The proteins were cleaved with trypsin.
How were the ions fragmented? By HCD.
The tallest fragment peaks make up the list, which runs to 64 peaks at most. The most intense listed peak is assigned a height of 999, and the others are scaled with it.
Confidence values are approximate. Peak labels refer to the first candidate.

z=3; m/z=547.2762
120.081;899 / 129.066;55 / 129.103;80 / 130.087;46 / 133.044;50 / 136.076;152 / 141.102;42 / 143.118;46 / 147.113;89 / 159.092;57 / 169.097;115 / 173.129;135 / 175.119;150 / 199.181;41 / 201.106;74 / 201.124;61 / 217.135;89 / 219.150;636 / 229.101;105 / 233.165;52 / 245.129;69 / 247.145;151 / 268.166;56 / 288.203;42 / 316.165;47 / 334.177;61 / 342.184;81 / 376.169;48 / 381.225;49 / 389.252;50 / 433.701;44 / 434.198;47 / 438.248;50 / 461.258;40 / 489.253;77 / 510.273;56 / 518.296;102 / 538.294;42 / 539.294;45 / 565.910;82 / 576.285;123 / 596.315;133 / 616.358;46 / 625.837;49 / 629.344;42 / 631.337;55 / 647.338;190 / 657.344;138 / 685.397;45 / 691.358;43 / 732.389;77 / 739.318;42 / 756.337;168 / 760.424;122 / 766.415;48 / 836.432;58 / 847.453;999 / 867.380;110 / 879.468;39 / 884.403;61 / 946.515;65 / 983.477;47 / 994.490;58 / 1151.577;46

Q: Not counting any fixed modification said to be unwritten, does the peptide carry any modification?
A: Yes. Reportable: carbamidomethylation on C9.

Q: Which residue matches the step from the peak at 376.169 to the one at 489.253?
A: The observed gap, 113.084, agrees with the residue mass of leucine or isoleucine (L/I), 113.084.

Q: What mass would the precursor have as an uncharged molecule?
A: Multiplying (m/z − 1.00728) by 3 gives a neutral mass of 1638.807 Da.

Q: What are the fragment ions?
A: 120.081: imm(F); 129.103: y1-18; 130.087: y1-17; 133.044: imm(C(cam)); 147.113: y1; 217.135: a2; 245.129: b2; 268.166: int. PAV; 342.184: int. PML; 376.169: b3; 381.225: y3; 433.701: y8-18^2; 434.198: y8-18^2 iso1; 438.248: y4; 461.258: a4; 489.253: b4; 510.273: int. PMLPA; 539.294: y5; 576.285: y11^2; 596.315: y6; 629.344: a6; 657.344: b6; 739.318: y7-17; 867.380: y8-17; 884.403: y8; 983.477: y9

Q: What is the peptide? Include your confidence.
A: FPMLPAVQC(+57.02)GTGPHK
Probability: 0.99
Probable co-eluting peptide: FVSLEETIR (2+, m/z 547.30): 175.119: y1; 247.145: b2; 288.203: y2; 334.177: b3; 389.252: y3; 518.296: y4; 647.338: y5; 760.424: y6; 847.453: y7; 946.515: y8